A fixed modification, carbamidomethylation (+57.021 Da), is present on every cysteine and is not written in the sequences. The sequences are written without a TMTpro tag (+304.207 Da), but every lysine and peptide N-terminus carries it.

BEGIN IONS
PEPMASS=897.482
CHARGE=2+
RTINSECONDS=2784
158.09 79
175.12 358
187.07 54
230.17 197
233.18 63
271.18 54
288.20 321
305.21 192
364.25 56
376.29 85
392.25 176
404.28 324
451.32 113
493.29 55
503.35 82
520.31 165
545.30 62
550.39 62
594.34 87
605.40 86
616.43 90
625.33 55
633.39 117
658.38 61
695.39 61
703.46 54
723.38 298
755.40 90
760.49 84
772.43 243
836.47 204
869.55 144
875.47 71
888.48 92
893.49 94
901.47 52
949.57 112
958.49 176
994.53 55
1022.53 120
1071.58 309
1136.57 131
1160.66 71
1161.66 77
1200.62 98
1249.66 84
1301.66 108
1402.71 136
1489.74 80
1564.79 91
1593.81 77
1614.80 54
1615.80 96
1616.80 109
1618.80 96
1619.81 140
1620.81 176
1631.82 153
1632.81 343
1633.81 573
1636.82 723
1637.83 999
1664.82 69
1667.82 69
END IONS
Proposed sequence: STTELGENLQELR
Match probability: 99%
PTMs: only the fixed ones
Theoretical neutral mass: 1792.9491 Da
Share of listed intensity explained: 40%
Backbone bonds with an ion: 11 of 12
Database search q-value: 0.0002
Organism: Homo sapiens
Order taken from the database: Q10-E11
Peak identities: 158.09 [y1-17], 175.12 [y1], 271.18 [y2-17], 288.20 [y2], 305.21 [intact tag], 364.25 [a1], 392.25 [b1], 493.29 [b2], 545.30 [y4], 594.34 [b3], 658.38 [y5], 695.39 [a4], 723.38 [b4], 755.40 [y6-17], 772.43 [y6], 836.47 [b5], 888.48 [precursor-18^2], 893.49 [b6], 901.47 [y7], 958.49 [y8], 994.53 [a7], 1022.53 [b7], 1071.58 [y9], 1136.57 [b8], 1200.62 [y10], 1249.66 [b9], 1301.66 [y11], 1402.71 [y12], 1489.74 [b11-17]

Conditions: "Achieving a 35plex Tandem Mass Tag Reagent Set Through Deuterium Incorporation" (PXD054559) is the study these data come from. The sample analysed here came from Homo sapiens. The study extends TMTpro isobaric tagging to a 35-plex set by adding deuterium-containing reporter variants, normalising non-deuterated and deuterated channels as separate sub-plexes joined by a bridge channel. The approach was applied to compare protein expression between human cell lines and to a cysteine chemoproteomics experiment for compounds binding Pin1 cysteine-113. Experimental condition: material: cells. Protease used: trypsin. Precursor fragmentation: HCD.